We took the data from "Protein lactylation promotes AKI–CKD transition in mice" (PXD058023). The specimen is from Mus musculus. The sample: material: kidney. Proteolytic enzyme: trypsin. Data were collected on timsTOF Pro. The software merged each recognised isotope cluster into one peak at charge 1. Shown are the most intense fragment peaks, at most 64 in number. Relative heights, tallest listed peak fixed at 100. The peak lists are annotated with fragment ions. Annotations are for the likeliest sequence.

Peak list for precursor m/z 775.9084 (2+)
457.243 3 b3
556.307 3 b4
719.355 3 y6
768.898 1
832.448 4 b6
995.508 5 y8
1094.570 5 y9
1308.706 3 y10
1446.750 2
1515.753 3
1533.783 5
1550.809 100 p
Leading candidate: NQK[+86.0368]VYIGEEEKK
Certainty: possible, 40%
Other candidates: none
Precursor neutral mass: 1549.802 Da